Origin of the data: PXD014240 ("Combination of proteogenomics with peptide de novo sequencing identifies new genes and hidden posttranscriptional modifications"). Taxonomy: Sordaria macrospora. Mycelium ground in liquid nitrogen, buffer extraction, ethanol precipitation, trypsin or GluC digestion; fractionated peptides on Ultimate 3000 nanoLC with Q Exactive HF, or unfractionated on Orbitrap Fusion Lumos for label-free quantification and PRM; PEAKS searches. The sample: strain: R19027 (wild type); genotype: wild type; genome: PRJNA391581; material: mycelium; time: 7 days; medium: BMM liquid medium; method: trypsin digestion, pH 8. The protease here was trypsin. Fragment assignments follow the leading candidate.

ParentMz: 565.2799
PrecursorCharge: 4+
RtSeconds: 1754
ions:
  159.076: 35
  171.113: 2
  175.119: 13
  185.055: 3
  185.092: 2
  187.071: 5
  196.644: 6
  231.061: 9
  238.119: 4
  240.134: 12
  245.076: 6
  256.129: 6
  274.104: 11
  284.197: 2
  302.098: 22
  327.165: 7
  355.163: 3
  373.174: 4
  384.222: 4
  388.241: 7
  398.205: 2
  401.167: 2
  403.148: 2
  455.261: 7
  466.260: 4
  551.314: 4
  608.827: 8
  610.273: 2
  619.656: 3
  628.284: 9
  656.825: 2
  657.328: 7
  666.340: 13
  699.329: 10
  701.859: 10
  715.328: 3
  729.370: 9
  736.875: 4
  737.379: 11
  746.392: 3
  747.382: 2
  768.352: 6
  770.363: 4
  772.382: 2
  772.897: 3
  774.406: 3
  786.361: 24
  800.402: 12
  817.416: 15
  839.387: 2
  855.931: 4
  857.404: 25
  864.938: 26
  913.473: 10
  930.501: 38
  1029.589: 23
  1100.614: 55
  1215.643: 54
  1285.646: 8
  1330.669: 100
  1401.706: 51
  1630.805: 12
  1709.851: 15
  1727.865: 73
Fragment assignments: 175.119 y1 +R, 388.241 y3 +GR, 746.392 y7, 817.416 y8 +A, 930.501 y9 +L, 1029.589 y10 +V, 1100.614 y11 +A, 1215.643 y12 +D, 1330.669 y13 +N[Deamidated], 1401.706 y14 +A, 736.875 y15^2 +A, 772.382 y16^2 +A, 1630.805 y17 +S, 1727.865 y18 +P, 159.076 b2 +SA, 274.104 b3 +D, 403.148 b4 +E, 628.284 b6 +KP, 715.328 b7 +S, 786.361 b8 +A, 857.404 b9 +A, 729.370 y7-NH3, 800.402 y8-NH3, 913.473 y9-NH3, 656.825 y13-H2O^2, 657.328 y13-NH3^2, 1709.851 y18-H2O, 855.931 y18-NH3^2, 610.273 b6-H2O, 768.352 b8-H2O, 839.387 b9-H2O, 171.113 int. AV, 185.092 int. PS, 187.071 int. AD, 231.061 int. N[Deamidated]D, 238.119 int. PSA-H2O, 245.076 int. DE, 256.129 int. PSA, 284.197 int. AVL, 302.098 int. AN[Deamidated]D, 327.165 int. PSAA, 355.163 int. DEK-H2O, 373.174 int. DEK, 384.222 int. KPSA, 398.205 int. PSAAA, 401.167 int. N[Deamidated]DAV
Peptide: SADEKPSAAAN[Deamidated]DAVLASAAEGRR (fairly high, 90%)
PTMs: deamidation on N11; Elemental formula: C91H152N30O37; Bonds covered: 17 of 22; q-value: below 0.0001